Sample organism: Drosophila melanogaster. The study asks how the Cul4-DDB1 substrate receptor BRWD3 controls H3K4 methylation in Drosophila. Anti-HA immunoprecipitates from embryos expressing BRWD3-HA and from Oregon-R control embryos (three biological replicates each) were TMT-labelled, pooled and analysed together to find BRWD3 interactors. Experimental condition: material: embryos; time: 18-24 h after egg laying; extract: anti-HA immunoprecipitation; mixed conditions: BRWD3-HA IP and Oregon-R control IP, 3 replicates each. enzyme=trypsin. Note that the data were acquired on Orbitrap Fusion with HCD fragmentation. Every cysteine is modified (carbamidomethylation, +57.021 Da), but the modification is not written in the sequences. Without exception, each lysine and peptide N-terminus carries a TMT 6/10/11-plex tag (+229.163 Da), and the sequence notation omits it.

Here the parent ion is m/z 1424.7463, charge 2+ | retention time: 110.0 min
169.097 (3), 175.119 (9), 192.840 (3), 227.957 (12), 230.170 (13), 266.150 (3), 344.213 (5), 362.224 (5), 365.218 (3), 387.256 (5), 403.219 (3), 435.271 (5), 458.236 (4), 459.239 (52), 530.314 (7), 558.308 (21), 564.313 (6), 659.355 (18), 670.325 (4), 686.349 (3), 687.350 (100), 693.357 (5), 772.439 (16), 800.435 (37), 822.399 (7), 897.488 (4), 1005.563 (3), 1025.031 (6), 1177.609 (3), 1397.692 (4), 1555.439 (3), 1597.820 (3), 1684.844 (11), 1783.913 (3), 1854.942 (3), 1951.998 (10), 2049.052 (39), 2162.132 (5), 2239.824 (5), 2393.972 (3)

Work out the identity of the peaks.
  175.119 y1 +R
  435.271 y3 +LF
  564.313 y4 +E
  693.357 y5 +E
  822.399 y6 +E
  1177.609 y9 +LLE
  1397.692 y11 +GY
  1597.820 y13 +SL
  1684.844 y14 +S
  1783.913 y15 +V
  1854.942 y16 +A
  1951.998 y17 +P
  2049.052 y18 +P
  1025.031 y18++
  2162.132 y19 +L
  344.213 b1 +N
  459.239 b2 +D
  558.308 b3 +V
  687.350 b4 +E
  800.435 b5 +L
  897.488 b6 +P
  670.325 b4-NH3
  530.314 a3
  659.355 a4
  772.439 a5
  169.097 PA internal
  266.150 PPA internal
  365.218 PPAV internal
  230.170 cleaved tag

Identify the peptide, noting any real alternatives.
NDVELPPAVSSLGYLLEEEELFR, near certain

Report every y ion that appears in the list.
y1, y3, y4, y5, y6, y9, y11, y13, y14, y15, y16, y17, y18 and y19.

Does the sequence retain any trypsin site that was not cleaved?
Zero missed sites.

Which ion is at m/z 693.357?
m/z 693.357 is labelled y5, which refers to the last 5 residues (EELFR), charge 1+.

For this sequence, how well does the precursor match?
Calculation gives m/z 1424.7445, hence an error of +1.2 ppm.